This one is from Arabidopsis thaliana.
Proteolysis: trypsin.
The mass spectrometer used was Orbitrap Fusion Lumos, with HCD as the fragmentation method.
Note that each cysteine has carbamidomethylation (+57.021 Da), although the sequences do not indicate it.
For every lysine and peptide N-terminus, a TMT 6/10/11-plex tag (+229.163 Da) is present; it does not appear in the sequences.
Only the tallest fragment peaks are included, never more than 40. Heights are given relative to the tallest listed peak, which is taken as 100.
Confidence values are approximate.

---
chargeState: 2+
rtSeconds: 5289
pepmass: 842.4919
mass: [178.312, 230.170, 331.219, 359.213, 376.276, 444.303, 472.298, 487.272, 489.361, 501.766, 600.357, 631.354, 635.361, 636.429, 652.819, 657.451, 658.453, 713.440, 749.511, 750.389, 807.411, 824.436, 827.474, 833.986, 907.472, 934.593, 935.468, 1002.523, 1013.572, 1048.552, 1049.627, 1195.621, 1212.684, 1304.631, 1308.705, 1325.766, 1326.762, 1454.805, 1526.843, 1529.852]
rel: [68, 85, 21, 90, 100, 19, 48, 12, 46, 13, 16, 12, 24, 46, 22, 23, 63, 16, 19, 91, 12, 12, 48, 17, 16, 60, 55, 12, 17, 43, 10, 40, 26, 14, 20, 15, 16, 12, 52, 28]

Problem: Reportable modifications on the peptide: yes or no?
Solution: None.

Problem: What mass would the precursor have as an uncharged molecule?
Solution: A neutral mass of 1682.969 Da follows from (m/z − 1.00728) × 2.

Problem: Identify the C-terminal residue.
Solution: Lysine [K].

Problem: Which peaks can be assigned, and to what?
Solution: 376.276 is y1 | 489.361 is y2 | 636.429 is y3 | 749.511 is y4 | 934.593 is y6 | 1049.627 is y7 | 1212.684 is y8 | 1325.766 is y9 | 359.213 is b1 | 472.298 is b2 | 635.361 is b3 | 750.389 is b4 | 807.411 is b5 | 935.468 is b6 | 1048.552 is b7 | 1195.621 is b8 | 1308.705 is b9 | 331.219 is a1 | 444.303 is a2 | 907.472 is a6 | 230.170 is cleaved tag | 1326.762 is y9 isotope

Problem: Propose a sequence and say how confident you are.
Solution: EIYDGQLFIK
Match confidence: very high, 99%
Alternatives: nothing close
Likely co-fragmented peptide: RGMDVVDMGNPLSVPVGGATLGR [z=3] - 631.354 is y7 | 827.474 is y9 | 1002.523 is b7 | 1013.572 is y11 | 1304.631 is b10